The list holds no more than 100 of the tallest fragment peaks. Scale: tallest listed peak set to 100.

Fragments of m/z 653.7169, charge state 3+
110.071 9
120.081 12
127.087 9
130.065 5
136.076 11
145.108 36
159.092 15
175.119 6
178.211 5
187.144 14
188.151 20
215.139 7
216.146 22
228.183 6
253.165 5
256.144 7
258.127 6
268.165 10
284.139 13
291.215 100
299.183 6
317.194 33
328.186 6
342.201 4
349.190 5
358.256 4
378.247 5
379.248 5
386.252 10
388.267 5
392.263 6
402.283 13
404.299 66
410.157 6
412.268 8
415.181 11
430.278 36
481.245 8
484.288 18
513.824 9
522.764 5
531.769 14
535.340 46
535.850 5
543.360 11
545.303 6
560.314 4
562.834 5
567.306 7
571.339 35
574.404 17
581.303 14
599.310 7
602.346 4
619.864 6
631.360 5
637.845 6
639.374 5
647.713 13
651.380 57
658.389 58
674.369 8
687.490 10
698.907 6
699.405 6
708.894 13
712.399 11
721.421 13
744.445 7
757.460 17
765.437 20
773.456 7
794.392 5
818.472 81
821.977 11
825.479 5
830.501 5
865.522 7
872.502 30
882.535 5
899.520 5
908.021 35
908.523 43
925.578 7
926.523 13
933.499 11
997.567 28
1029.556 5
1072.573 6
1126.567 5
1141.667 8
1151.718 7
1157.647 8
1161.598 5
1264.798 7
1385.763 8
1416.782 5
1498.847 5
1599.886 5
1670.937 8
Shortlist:
1. [iTRAQ4plex]-ATILDVLRDPWMLK[iTRAQ4plex]: firm
Modifications: an iTRAQ 4-plex tag on the N-terminus and an iTRAQ 4-plex tag on K14
Theoretical neutral mass: 1958.1267 Da
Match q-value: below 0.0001
From protein: Testis-specific serine/threonine-protein kinase 4 (Tssk4, Q9D411)
Neutral mass: 1958.129 Da
Fragment matches: 291.215: y1 | 404.299: y2 | 535.340: y3 | 721.421: y4 | 818.472: y5 | 933.499: y6 | 545.303: y7++ | 651.380: y9++ | 1416.782: y10 | 708.894: y10++ | 765.437: y11++ | 821.977: y12++ | 872.502: y13++ | 216.146: b1 | 317.194: b2 | 430.278: b3 | 543.360: b4 | 658.389: b5 | 757.460: b6 | 513.824: b8++ | 1141.667: b9 | 571.339: b9++ | 619.864: b10++ | 1072.573: y7-NH3 | 299.183: b2-H2O | 412.268: b3-H2O | 188.151: a1 | 402.283: a3 | 647.713: parent-H2O+++ | 187.144: internal-TI-CO | 215.139: internal-TI | 256.144: internal-PW-CO | 284.139: internal-PW | 328.186: internal-LDV | 342.201: internal-ILD | 415.181: internal-PWM | 484.288: internal-DVLR | 159.092: imm W | 145.108: cleaved tag

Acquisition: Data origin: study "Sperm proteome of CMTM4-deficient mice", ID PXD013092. The material is from Mus musculus. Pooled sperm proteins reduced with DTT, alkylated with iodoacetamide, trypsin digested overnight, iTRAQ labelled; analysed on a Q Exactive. Digestion protease: trypsin. Data acquired on Q Exactive.